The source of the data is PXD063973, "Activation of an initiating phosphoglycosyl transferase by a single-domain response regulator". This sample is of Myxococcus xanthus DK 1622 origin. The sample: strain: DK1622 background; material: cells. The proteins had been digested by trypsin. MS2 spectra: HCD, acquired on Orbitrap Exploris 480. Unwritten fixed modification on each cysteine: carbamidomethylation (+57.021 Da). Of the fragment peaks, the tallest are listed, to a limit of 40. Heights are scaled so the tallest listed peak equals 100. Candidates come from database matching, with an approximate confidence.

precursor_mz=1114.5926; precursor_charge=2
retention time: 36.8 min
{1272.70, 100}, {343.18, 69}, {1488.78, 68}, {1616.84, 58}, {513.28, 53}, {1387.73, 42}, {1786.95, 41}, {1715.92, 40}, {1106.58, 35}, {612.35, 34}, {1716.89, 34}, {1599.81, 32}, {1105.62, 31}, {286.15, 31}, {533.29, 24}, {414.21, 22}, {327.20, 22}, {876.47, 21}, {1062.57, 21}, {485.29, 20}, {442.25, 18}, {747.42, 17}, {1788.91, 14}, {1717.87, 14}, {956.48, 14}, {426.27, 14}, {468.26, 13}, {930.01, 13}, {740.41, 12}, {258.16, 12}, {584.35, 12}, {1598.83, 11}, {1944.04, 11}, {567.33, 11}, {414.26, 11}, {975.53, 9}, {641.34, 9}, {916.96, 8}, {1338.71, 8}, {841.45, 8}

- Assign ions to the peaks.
  - 1272.70: y12
- 343.18: b3
- 1488.78: y14
- 1616.84: y15
- 513.28: b5
- 1387.73: y13
- 1786.95: y17
- 1715.92: y16
- 612.35: b6
- 1599.81: y15-NH3
- 286.15: b2
- 533.29: y5
- 414.21: int. WGVA
- 327.20: int. GVAV
- 876.47: y8
- 1062.57: y10
- 485.29: a5
- 442.25: b4
- 747.42: y7
- 956.48: b9
- 740.41: b7
- 258.16: a2
- 584.35: a6
- 1598.83: y15-H2O
- 975.53: y9
- 841.45: b8

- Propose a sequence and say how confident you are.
  VWGVAVQTDPLSVETLGDTLK, probability 99%

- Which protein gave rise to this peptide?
  TPR domain protein (MXAN_5924, Q1CZW2), residues 392 to 412.